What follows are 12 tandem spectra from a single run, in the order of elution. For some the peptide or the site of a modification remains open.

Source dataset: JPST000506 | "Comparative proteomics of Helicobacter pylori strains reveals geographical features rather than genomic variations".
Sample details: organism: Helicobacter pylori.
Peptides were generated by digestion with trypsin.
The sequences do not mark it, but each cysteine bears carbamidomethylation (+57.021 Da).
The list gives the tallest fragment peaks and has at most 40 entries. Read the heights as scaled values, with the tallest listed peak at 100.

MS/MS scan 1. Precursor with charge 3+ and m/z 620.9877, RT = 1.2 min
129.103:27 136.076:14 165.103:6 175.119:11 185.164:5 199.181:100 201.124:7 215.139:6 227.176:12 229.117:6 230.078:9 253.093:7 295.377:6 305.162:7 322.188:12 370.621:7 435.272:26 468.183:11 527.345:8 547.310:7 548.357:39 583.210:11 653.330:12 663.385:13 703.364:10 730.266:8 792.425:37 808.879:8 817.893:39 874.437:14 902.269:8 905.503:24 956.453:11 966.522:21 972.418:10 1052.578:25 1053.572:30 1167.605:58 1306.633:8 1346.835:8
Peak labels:
175.119,y1 +R
322.188,y2 +F
435.272,y3 +I
548.357,y4 +L
663.385,y5 +D
792.425,y6 +E
905.503,y7 +L
1052.578,y8 +F
1167.605,y9 +D
703.364,y11^2 +TH
817.893,y13^2 +NN[+0.9840]
874.437,y14^2 +L
227.176,b2 +LL
956.453,b8
305.162,y2-NH3
199.181,a2
201.124,DL-CO internal
229.117,DL internal
230.078,NN[+0.9840] internal
253.093,HD internal
468.183,NN[+0.9840]TH internal
Shortlist:
#1 LLNN[+0.9840]THDFLEDLIFR (confidence 50%)
#2 LLN[+0.9840]NTHDFLEDLIFR (confidence 45%)
The peaks do not settle the modification site.

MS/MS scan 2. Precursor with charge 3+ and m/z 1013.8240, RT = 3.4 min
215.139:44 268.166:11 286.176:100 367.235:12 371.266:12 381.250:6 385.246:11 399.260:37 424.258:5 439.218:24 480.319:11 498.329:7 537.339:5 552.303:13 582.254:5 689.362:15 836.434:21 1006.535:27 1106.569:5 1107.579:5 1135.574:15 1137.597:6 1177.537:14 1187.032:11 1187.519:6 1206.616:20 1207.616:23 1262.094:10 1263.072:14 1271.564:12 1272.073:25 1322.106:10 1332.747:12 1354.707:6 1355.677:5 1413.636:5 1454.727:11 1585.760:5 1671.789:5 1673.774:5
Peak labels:
439.218,y3 +YEK
552.303,y4 +I
689.362,y5 +H
836.434,y6 +F
1006.535,y8 +GI
1135.574,y9 +E
1454.727,y12 +TFA
1271.564,y22^2
215.139,b2 +TI
286.176,b3 +A
399.260,b4 +L
498.329,b5 +V
1263.072,y22-NH3^2
268.166,b3-H2O
381.250,b4-H2O
480.319,b5-H2O
537.339,b6-H2O
371.266,a4
1272.073,y22^2+i
Shortlist:
#1 TIALVGLGDQDTYSETFAEGIFHIYEK and a sodium ion in place of a proton (+21.982 Da), position not fixed by the fragments (confidence 40%)

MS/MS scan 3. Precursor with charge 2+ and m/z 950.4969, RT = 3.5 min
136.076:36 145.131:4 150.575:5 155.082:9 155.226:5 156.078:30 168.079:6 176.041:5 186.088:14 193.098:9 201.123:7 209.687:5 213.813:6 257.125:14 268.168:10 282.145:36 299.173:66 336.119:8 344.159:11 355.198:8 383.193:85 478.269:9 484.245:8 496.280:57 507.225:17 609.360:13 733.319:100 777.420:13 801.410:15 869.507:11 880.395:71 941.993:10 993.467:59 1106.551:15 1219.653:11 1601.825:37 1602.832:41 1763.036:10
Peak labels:
156.078,y1 +H
257.125,y2 +T
344.159,y3 +S
507.225,y4 +Y
733.319,y6 +PE
880.395,y7 +F
993.467,y8 +I
1106.551,y9 +I
1219.653,y10 +L
1601.825,y14
801.410,y14^2
186.088,b2 +QG
299.173,b3 +L
168.079,b2-H2O
282.145,b3-NH3
777.420,b8-NH3
941.993,precursor-NH3^2
155.082,PG internal
268.168,GLP internal
383.193,PGLD internal
496.280,PGLDL internal
609.360,PGLDLI internal
136.076,imm. Y
1602.832,y14+i
Shortlist:
#1 QGLPGLDLIIFPEYSTH (confidence 99%)
Error: +0.8 ppm
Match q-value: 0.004
Protein match: Aliphatic amidase (amiE, O25067)
Residues whose order the peaks leave open: Q1-G2, P4-D7, P12-E13

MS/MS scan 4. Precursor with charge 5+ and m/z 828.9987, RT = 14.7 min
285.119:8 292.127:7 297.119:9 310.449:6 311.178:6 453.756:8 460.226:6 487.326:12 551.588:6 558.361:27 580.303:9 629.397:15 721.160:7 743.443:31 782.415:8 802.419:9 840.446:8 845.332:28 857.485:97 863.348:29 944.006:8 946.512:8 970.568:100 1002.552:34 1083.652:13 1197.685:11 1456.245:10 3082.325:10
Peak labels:
487.326,y4
558.361,y5 +A
629.397,y6 +A
743.443,y7 +N
857.485,y8 +N
970.568,y9 +L
1083.652,y10 +I
1197.685,y11 +N
863.348,b10
845.332,b10-H2O
292.127,QY internal
Shortlist:
#1 N[+0.9840]GASGTSDATGQNGQTYSQSAIQYLQGQQNILNNAANLLK selected as M+1 (confidence 55%)

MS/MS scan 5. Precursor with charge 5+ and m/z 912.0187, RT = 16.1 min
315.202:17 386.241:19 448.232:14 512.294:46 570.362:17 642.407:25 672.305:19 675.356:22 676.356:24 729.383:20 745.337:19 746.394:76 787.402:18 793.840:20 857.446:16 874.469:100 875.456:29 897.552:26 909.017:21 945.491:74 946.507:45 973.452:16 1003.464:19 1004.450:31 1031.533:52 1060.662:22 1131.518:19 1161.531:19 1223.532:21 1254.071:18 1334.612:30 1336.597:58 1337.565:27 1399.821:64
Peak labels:
512.294,y4
675.356,y5 +Y
746.394,y6 +A
945.491,y8 +AQ
676.356,y5+i
Shortlist:
#1 RMGNANM[+15.9949]IDSMVHDGLWDAFNDYHMGITADNVAQAYHISR selected as M+3 (confidence 30%)
#2 RM[+15.9949]GNANMIDSMVHDGLWDAFNDYHMGITADNVAQAYHISR selected as M+3 (confidence 15%)
#3 RMGNANMIDSM[+15.9949]VHDGLWDAFNDYHMGITADNVAQAYHISR selected as M+3 (confidence 10%)
The peaks do not settle the modification site.

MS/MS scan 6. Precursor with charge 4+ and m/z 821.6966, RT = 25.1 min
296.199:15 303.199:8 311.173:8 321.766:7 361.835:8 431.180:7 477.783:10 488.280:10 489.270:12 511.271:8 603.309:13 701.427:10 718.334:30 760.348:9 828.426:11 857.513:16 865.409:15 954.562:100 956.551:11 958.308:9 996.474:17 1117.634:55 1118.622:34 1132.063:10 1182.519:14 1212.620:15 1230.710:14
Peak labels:
303.199,y3 +GVK
489.270,y5 +AD
701.427,y7 +VI
857.513,y9 +GV
954.562,y10 +P
477.783,y10^2
1117.634,y11 +Y
1230.710,y12 +I
296.199,b3-H2O
Shortlist:
#1 VTIMPN[+0.9840]VVIGEGVEIGENSLIYPGVVIADGVK selected as M+1 (confidence 25%)
#2 VTIMPNVVIGEGVEIGEN[+0.9840]SLIYPGVVIADGVK selected as M+1 (confidence 20%)
#3 VTIMPNVVIGEGVEIGENSLIYPGVVIADGVK selected as M+2 (confidence 15%)
Deamidation and a 13C precursor both add about 1 Da.

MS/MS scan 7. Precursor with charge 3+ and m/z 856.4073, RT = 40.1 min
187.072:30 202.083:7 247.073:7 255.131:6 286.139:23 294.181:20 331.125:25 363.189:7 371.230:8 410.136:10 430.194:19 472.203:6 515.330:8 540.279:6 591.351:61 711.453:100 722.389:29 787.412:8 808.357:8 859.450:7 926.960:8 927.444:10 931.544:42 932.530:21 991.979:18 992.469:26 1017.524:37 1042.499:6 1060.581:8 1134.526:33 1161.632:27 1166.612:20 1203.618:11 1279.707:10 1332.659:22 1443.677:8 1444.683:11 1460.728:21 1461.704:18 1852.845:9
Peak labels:
294.181,y2 +FK
591.351,y5 +PSI
722.389,y6 +M
859.450,y7 +H
1017.524,y9 +GT
1203.618,y11 +SV
1332.659,y12 +E
1460.728,y13 +Q
787.412,y14^2 +L
991.979,y17^2 +MDY
1134.526,y20^2 +N[+0.9840]GI
187.072,b2 +DA
472.203,b5 +LN[+0.9840]G
1443.677,y13-NH3
247.073,MD internal
286.139,LN[+0.9840]G internal
410.136,MDY internal
1444.683,y13-NH3+i
Shortlist:
#1 DALN[+0.9840]GIMDYLQESVGTHMPSIFK (confidence 98%)
Error: -3.2 ppm
Residues whose order the peaks leave open: D1-A2, N4-G5, M7-Y9, S13-V14, G15-T16, P19-I21, F22-K23

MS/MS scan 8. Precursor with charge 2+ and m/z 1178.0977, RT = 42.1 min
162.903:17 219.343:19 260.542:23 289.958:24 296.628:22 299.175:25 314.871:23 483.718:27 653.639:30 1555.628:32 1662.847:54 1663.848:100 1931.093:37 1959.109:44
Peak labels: nothing assigned
Shortlist: no peptide assigned

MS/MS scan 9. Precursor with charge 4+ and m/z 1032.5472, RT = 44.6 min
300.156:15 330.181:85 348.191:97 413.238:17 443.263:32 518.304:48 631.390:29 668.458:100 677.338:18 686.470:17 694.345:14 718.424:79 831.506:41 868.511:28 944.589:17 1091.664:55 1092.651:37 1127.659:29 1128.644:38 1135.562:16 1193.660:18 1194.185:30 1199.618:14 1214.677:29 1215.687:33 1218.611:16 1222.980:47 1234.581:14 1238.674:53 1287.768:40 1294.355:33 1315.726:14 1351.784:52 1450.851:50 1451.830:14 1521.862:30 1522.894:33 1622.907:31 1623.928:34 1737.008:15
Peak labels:
518.304,y5
631.390,y6 +L
718.424,y7 +S
831.506,y8 +I
944.589,y9 +L
1091.664,y10 +F
1238.674,y11 +M[+15.9949]
1351.784,y12 +L
1450.851,y13 +V
1521.862,y14 +A
1622.907,y15 +T
868.511,y16^2 +L
1193.660,y22^2
1222.980,y33^3
1294.355,y35^3 +TI
348.191,b3 +VFT
330.181,b3-H2O
443.263,b4-H2O
300.156,IAN[+0.9840] internal
Shortlist:
#1 VFTIAN[+0.9840]FFSSNHDFITGFFVVLTAVLM[+15.9949]FLISLGASRK (confidence 30%)
#2 VFTIANFFSSN[+0.9840]HDFITGFFVVLTAVLM[+15.9949]FLISLGASRK (confidence 30%)
#3 VFTIANFFSSNHDFITGFFVVLTAVLM[+15.9949]FLISLGASRK selected as M+1 (confidence 5%)

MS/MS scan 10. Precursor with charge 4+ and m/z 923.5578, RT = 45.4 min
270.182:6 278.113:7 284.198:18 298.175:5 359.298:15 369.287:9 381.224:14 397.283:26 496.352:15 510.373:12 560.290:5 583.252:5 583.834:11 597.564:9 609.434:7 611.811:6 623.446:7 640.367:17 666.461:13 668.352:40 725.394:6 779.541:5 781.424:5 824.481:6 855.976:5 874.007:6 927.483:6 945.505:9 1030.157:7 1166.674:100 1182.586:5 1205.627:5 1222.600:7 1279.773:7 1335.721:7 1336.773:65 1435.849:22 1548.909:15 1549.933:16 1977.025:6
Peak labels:
381.224,y3 +HPK
1166.674,y10
583.834,y10^2
1279.773,y11 +L
1336.773,y12 +G
1435.849,y13 +V
1548.909,y14 +L
824.481,b8
270.182,LVG internal
278.113,YN internal
284.198,IIG internal
298.175,PIS internal
397.283,IIIG internal
560.290,PFLMA internal
640.367,PISQTI internal
Shortlist:
#1 AIPISQTIFSAYNLIIIGIILVGLPFLMAIIHPK selected as M+1 (confidence 55%)

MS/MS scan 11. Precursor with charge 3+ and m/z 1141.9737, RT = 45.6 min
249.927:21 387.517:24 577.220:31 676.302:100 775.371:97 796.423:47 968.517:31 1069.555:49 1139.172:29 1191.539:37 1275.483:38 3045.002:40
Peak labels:
796.423,y7
968.517,y9 +TA
1069.555,y10 +T
676.302,b6
775.371,b7 +V
Shortlist:
#1 VESM[+15.9949]NVVPFIDIMLVLLVIVLTTASFVQTSK selected as M+1 (confidence 60%)

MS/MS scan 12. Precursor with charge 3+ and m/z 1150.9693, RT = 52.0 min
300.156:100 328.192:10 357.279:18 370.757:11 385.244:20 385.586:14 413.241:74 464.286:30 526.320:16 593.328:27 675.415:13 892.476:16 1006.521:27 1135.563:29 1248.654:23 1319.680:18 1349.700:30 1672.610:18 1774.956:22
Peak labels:
300.156,b3 +IDA
413.241,b4 +L
526.320,b5 +L
385.244,a4
Shortlist:
#1 IDALLEQQKRVISLLETYLSVYPTQEASNK selected as M+1 (confidence 50%)